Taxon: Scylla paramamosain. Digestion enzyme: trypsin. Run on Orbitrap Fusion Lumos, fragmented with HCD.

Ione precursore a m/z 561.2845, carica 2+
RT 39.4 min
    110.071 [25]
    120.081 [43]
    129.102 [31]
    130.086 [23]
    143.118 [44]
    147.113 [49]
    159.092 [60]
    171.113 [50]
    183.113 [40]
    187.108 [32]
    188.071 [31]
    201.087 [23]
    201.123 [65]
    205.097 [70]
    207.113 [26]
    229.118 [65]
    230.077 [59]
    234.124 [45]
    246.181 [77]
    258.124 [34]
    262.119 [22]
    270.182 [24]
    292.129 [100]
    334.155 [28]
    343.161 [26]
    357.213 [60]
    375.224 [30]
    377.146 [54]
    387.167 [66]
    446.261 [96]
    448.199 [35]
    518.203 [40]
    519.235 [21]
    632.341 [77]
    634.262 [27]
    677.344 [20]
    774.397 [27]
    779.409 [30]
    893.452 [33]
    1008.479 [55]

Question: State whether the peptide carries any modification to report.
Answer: No reportable modification.

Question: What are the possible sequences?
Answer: IDNFWAEVK, 99%

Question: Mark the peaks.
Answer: 120.081 [Imm-F], 129.102 [y1-H2O], 130.086 [y1-NH3], 147.113 [y1], 159.092 [Imm-W], 201.087 [internal AE], 201.123 [a2], 229.118 [b2], 230.077 [internal DN], 234.124 [internal NF-CO], 246.181 [y2], 258.124 [internal WA], 262.119 [internal NF], 334.155 [internal FW], 343.161 [b3], 357.213 [y3-H2O], 375.224 [y3], 377.146 [internal DNF], 387.167 [internal WAE], 446.261 [y4], 448.199 [internal NFW], 519.235 [internal NFWA], 632.341 [y5], 779.409 [y6], 893.452 [y7], 1008.479 [y8]

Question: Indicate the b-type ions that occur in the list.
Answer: b2 and b3.